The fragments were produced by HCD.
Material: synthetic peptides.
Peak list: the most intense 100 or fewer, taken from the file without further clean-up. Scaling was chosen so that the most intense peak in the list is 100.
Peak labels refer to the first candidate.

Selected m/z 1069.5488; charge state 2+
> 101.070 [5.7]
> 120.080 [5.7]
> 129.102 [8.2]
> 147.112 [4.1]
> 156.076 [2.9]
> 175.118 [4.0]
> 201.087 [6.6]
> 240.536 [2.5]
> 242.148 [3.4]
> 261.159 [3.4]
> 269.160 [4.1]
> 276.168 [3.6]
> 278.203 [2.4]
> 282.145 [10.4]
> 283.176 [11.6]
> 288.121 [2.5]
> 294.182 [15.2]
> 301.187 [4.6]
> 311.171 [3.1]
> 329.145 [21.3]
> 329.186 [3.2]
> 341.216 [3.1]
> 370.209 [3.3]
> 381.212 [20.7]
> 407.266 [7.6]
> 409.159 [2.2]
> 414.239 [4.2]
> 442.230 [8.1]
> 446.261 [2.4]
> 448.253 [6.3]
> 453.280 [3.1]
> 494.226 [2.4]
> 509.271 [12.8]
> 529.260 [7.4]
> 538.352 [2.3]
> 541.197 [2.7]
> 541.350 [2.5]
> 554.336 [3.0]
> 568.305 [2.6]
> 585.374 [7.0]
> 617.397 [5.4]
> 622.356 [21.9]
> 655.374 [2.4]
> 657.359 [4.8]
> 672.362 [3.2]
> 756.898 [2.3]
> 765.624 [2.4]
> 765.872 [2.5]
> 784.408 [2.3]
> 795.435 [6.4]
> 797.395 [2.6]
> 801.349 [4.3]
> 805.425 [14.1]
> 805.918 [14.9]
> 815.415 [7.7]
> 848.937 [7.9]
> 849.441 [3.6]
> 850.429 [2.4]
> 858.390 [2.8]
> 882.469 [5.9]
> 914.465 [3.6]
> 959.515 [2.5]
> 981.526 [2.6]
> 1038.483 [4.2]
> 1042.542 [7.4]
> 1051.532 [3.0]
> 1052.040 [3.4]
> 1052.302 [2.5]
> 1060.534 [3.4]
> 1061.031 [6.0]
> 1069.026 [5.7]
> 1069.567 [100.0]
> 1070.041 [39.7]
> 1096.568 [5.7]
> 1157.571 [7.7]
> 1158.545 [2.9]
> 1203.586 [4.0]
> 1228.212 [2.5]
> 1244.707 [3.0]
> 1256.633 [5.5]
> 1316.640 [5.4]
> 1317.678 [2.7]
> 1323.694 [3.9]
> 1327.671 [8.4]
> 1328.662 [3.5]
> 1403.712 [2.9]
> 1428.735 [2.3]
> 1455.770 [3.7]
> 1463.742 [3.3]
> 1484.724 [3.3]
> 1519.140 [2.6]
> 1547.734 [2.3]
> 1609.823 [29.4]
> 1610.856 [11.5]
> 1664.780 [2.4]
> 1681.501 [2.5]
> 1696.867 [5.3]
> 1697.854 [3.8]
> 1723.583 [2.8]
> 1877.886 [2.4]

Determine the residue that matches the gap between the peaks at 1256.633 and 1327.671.
Here the gap is 71.038, a match for alanine (A) with its residue mass of 71.037.

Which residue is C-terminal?
Residue: lysine (K).

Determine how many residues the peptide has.
Length: 19 residues.

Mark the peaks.
101.07 -> Q immonium | 120.08 -> F immonium | 129.10 -> y1-H2O | 147.11 -> y1 | 201.09 -> b2 | 242.15 -> int QL | 261.16 -> int FL | 276.17 -> y2-H2O | 283.18 -> int PGK | 294.18 -> y2 | 329.15 -> b3 | 370.21 -> int SPGK | 407.27 -> y3 | 442.23 -> b4 | 453.28 -> int PGKAV | 529.26 -> b5 | 554.34 -> y4 | 568.31 -> int PGKAVD | 655.37 -> y5 | 756.90 -> y13^2 | 797.40 -> y6-H2O | 805.43 -> y14^2 | 815.42 -> y6 | 848.94 -> y15^2 | 849.44 -> y15^2 M+1 | 882.47 -> b9 | 914.47 -> y7 | 981.53 -> b10 | 1042.54 -> y8 | 1060.53 -> p-H2O^2 | 1061.03 -> p-NH3^2 | 1096.57 -> b11 | 1157.57 -> y9 | 1256.63 -> y10 | 1323.69 -> b13 | 1327.67 -> y11 | 1455.77 -> y12 | 1609.82 -> y14 | 1696.87 -> y15

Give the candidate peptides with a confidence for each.
AEQLSPGKAVDQVC(cam)TFLFK, 99%

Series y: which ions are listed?
y1, y2, y3, y4, y5, y6, y7, y8, y9, y10, y11, y12, y13, y14 and y15.

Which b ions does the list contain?
b2, b3, b4, b5, b9, b10, b11 and b13.

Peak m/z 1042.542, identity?
m/z 1042.542: y8, the last 8 residues (QVCTFLFK), charge 1+.